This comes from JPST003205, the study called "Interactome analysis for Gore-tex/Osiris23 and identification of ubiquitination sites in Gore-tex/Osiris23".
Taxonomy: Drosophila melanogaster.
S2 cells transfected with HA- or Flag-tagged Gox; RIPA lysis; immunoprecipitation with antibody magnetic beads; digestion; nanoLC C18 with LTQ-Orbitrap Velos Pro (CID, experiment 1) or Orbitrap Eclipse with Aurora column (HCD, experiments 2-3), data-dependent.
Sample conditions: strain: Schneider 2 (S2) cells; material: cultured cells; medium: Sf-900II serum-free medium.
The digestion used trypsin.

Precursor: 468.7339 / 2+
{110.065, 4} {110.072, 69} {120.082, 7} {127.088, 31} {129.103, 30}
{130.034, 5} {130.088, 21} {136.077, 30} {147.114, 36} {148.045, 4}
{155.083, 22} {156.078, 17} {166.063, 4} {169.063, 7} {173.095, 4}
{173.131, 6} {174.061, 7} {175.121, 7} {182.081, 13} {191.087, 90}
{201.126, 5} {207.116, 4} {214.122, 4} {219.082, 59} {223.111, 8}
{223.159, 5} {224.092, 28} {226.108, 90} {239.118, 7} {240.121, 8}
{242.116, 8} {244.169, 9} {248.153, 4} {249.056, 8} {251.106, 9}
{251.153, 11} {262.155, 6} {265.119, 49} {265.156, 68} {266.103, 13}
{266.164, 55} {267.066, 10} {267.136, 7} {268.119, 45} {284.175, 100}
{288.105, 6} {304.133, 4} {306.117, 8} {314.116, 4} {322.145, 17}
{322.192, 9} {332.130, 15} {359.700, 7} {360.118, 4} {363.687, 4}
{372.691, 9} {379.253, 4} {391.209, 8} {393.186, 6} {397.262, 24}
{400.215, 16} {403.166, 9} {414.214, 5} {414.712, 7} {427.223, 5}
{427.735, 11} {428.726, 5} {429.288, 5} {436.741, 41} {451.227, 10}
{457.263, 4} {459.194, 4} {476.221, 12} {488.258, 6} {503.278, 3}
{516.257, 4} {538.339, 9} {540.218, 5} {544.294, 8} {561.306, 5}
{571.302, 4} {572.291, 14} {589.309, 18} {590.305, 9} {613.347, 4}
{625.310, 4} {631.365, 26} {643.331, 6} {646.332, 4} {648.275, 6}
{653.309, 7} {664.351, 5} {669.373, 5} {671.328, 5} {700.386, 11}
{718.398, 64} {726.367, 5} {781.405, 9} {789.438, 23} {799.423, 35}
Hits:
* M[+15.9949]ASYAIHK (secure, 99%)
Monoisotopic mass: 935.4535 Da
Precursor mass error: -0.3 ppm
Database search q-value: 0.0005
Taxon: Drosophila melanogaster
Measured neutral mass: 935.453 Da
Ion assignments: y1 = 147.114; y2 = 284.175; y3 = 397.262; y5 = 631.365; y6 = 718.398; y6²⁺ = 359.700; y7 = 789.438; b2 = 219.082; b3 = 306.117; b5 = 540.218; b6 = 653.309; y1-H2O = 129.103; y1-NH3 = 130.088; y2-H2O = 266.164; y3-H2O = 379.253; y6-H2O = 700.386; b2-CH4SO = 155.083; b3-CH4SO = 242.116; b3-H2O = 288.105; b5-CH4SO = 476.221; b6-CH4SO = 589.309; b7-CH4SO = 726.367; a2 = 191.087; a6 = 625.310; precursor-CH4SO²⁺ = 436.741; internal-ASY-H2O = 304.133; internal-ASY = 322.145; internal-AIH = 322.192; internal-ASYA = 393.186; immonium H = 110.072; immonium Y = 136.077